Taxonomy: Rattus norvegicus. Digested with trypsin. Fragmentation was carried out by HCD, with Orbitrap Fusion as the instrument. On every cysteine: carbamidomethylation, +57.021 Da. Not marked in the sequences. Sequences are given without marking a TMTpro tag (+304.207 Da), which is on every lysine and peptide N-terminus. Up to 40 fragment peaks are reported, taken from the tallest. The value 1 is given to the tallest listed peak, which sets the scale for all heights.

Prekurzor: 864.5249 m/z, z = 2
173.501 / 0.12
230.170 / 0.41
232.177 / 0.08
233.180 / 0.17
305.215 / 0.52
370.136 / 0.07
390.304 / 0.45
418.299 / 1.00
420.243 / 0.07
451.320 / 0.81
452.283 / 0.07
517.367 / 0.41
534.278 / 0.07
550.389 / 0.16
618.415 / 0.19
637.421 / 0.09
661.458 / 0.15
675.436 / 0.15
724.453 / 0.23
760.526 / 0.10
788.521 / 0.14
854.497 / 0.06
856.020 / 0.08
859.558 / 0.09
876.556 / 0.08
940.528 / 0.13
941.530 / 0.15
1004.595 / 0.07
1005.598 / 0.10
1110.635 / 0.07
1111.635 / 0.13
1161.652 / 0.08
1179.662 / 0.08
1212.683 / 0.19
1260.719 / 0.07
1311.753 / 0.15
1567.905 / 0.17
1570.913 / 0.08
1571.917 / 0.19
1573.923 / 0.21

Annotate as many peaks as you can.
  418.30 b1
  451.32 y1
  305.22 whole tag
  390.30 a1
  517.37 b2
  724.45 y4
  618.42 b3
  550.39 y2
  675.44 b4
  941.53 y6 M+1
  788.52 b5
  940.53 y6
  760.53 a5
  637.42 y3
  1004.60 b7
  1110.64 y8

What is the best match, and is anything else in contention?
{"IVTGLSESSVK": "99%"}

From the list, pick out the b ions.
b1, b2, b3, b4, b5 and b7.

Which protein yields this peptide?
Armadillo repeat-containing protein 8 (Armc8, F1M943), residues 389 to 399.

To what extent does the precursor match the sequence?
Theoretical m/z = 864.5236, thus error = +1.5 ppm.